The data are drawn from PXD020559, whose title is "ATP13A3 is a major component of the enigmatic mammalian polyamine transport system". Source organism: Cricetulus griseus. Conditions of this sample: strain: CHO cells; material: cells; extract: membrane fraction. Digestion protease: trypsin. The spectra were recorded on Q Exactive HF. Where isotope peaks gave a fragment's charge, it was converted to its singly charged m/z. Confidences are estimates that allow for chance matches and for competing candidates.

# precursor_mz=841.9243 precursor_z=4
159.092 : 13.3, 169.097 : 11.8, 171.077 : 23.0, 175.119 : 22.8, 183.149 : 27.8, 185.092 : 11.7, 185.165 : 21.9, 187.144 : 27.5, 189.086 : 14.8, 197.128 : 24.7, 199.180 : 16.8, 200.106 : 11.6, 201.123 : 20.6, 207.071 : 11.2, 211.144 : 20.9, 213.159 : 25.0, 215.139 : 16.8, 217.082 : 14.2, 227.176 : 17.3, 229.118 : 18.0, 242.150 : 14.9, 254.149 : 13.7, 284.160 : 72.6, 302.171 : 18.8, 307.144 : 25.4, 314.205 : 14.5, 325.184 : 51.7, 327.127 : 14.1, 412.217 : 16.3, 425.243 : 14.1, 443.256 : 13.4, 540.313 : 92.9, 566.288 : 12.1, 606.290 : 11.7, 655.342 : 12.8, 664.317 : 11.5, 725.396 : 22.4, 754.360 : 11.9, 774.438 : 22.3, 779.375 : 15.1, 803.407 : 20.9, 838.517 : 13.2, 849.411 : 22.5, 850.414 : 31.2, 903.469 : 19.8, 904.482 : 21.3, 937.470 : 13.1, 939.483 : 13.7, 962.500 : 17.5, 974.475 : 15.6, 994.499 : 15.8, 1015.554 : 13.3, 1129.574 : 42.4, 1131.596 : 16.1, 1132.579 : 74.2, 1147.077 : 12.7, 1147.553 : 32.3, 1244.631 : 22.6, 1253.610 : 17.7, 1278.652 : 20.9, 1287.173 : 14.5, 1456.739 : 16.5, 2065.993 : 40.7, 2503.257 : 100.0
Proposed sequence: no confident match
Neutral mass: 3363.668 Da